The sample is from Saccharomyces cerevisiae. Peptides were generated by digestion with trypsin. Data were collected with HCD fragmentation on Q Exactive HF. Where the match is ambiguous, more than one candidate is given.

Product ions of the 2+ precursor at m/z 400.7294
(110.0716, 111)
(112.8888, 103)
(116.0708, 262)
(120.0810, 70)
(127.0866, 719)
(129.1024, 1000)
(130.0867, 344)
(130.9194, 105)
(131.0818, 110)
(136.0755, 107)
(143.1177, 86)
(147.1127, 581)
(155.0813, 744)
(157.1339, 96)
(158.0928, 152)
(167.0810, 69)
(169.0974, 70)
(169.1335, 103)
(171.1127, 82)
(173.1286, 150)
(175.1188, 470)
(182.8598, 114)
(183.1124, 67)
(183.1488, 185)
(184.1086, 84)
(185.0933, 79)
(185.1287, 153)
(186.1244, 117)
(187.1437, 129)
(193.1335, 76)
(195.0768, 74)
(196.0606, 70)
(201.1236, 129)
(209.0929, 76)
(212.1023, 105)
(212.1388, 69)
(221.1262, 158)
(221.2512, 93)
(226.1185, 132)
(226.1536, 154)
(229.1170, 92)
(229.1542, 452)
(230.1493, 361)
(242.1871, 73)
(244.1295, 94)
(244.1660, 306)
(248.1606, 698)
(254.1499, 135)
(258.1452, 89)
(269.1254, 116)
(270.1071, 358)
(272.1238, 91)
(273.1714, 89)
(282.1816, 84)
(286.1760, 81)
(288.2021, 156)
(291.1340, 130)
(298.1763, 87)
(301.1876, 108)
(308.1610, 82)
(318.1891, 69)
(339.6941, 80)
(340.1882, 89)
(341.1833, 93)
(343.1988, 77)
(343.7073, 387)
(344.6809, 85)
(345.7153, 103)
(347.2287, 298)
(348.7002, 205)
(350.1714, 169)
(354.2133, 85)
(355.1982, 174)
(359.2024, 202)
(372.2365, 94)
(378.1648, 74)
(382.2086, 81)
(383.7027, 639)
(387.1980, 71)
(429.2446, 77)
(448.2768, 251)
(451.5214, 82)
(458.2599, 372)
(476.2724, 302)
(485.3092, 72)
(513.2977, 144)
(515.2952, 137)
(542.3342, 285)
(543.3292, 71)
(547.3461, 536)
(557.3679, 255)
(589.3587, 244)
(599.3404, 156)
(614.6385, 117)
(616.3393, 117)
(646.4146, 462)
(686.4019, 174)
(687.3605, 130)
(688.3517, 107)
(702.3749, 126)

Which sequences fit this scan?
NPIEVTK
Certainty: near certain
Other possibilities: none in contention

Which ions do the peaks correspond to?
y1-H2O 129.1024; y1-NH3 130.0867; y1 147.1127; a2 184.1086; b2-NH3 195.0768; b2 212.1023; y2-H2O 230.1493; y2 248.1606; y5-H2O++ 286.1760; b3-NH3 308.1610; PIE internal 340.1882; y6++ 343.7073; y3 347.2287; y4-H2O 458.2599; y4 476.2724; y5 589.3587; y6 686.4019